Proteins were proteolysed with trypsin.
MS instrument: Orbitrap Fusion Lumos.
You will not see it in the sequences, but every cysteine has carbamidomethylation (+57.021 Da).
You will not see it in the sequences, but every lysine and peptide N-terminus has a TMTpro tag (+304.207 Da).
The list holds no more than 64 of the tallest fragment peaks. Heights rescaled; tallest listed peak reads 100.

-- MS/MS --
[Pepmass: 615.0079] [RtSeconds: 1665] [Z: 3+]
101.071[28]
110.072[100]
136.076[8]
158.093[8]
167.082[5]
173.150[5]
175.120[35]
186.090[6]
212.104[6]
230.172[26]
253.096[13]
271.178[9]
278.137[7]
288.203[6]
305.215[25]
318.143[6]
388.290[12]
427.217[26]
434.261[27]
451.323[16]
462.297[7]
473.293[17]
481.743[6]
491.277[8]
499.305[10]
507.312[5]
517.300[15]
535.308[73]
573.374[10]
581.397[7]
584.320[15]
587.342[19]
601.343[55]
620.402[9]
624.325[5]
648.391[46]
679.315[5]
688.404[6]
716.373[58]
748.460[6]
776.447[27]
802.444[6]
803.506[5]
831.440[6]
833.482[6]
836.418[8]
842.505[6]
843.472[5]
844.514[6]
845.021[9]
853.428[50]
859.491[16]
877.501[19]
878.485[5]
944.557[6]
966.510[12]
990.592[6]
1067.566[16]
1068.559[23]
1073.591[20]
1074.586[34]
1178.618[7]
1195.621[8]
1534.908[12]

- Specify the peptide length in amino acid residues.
  Its length is 13 residues.

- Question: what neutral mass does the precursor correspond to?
  The calculation (m/z − 1.00728) × 3 returns 1842.002 Da.

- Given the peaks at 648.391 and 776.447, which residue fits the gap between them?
  Peak-to-peak difference 128.056; matches glutamine (Q), residue mass 128.059.

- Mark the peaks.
  Q immonium at 101.07, H immonium at 110.07, y1-NH3 at 158.09, y1 at 175.12, int. QG at 186.09, int. HD at 253.10, y2-NH3 at 271.18, y2 at 288.20, whole tag at 305.22, y7++ at 427.22, b1 at 434.26, a2 at 507.31, b2-H2O at 517.30, b2 at 535.31, y5-NH3 at 584.32, y5 at 601.34, a3 at 620.40, b3 at 648.39, y6 at 716.37, a4 at 748.46, b4 at 776.45, y7 at 853.43, b5-H2O at 859.49, b5 at 877.50, y8 at 966.51, b6 at 990.59, y9 at 1067.57, y10 at 1195.62

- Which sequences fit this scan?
  ETLQTLHDQGQLR
Conf.: 99%

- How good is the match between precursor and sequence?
  From the calculated m/z, 615.0046, an error of +5.3 ppm follows.